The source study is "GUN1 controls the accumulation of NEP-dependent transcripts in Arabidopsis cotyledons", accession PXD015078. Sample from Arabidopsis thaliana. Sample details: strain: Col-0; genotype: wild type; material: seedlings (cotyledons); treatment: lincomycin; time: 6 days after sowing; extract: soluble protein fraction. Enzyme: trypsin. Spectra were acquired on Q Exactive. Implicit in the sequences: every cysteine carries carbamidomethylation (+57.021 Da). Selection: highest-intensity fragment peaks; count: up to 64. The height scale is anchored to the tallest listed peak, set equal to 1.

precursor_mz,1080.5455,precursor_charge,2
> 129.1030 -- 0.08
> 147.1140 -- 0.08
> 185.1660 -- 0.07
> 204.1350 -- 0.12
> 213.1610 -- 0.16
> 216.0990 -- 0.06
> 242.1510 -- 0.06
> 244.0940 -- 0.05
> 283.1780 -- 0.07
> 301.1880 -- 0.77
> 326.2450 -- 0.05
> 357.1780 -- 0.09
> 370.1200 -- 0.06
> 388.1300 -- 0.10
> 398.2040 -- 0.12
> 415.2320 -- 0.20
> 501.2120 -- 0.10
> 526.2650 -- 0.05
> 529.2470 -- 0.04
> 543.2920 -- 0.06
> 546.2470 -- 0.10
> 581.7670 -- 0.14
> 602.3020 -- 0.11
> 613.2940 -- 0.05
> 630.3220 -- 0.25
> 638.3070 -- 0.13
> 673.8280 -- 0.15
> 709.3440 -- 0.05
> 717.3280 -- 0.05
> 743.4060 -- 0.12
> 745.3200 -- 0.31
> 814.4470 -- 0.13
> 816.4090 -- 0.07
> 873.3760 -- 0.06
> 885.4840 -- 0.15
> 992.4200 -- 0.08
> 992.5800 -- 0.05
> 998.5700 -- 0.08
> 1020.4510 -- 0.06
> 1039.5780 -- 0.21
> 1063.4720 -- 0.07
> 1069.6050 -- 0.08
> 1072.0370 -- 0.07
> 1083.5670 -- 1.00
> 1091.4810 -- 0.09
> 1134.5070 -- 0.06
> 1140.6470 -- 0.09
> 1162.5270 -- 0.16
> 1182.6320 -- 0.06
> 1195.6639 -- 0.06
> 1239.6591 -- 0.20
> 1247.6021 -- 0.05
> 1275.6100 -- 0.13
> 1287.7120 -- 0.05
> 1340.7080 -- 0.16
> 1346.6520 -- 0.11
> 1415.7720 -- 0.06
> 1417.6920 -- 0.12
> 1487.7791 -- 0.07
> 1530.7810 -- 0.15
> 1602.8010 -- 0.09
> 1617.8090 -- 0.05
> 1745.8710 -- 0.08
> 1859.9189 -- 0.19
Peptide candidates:
* M[+15.9949]AT[-18.0106]NLTDQFAALAALSQNPGK, 0.65
* M[+15.9949]ATNLT[-18.0106]DQFAALAALSQNPGK, 0.20
* something unlisted, 0.15
The site of the modification is ambiguous.
Neutral mass: 2159.076 Da
Identified fragments (top candidate):
129.10: y1-18
147.11: y1
204.14: y2
216.10: int(SQ)
244.09: int(DQ)
283.18: y3-18
301.19: y3
398.20: y4-17
415.23: y4
526.27: y5-17
529.25: b5
543.29: y5
613.29: y6-17
630.32: y6
717.33: a7
743.41: y7
745.32: b7
814.45: y8
873.38: b8
885.48: y9
998.57: y10
1020.45: b9
1069.61: y11
1072.04: p-17^2+
1091.48: b10
1140.65: y12
1162.53: b11
1275.61: b12
1287.71: y13
1346.65: b13
1415.77: y14
1417.69: b14
1530.78: b15
1617.81: b16
1745.87: b17
1859.92: b18